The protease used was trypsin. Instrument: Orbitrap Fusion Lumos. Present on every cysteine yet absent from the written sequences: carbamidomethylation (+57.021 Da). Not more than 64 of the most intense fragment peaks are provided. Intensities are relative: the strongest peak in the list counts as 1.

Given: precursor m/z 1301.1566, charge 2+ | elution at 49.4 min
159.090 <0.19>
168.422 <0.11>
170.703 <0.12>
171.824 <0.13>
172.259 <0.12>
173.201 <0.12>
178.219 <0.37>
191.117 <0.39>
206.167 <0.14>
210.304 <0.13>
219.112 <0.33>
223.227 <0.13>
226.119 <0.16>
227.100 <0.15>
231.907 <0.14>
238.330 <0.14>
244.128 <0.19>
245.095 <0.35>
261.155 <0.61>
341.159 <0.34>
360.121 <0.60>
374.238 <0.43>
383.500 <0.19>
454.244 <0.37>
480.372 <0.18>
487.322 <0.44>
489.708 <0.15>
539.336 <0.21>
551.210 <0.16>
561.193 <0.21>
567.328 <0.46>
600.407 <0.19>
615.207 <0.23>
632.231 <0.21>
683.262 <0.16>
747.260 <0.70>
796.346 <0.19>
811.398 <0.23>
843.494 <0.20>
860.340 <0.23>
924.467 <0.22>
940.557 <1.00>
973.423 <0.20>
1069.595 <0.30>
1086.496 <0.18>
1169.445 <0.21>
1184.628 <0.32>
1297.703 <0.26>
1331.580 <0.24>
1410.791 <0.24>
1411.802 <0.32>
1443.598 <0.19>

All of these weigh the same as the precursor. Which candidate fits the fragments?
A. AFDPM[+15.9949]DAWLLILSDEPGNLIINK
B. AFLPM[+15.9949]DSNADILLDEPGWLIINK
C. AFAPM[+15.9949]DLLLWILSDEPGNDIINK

It's B: AFLPM[+15.9949]DSNADILLDEPGWLIINK.

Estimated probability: 99%
Explained peaks: 159.090 = W immonium, 191.117 = a(2), 219.112 = b(2), 244.128 = y(2)-NH3, 261.155 = y(2), 341.159 = internal PGW, 360.121 = internal PM[+15.9949]D, 374.238 = y(3), 454.244 = internal PGWL, 487.322 = y(4), 561.193 = internal PM[+15.9949]DSN, 567.328 = internal PGWLI, 600.407 = y(5), 632.231 = internal PM[+15.9949]DSNA, 940.557 = y(8), 1069.595 = y(9), 1184.628 = y(10), 1297.703 = y(11), 1410.791 = y(12), 1411.802 = y(12)+i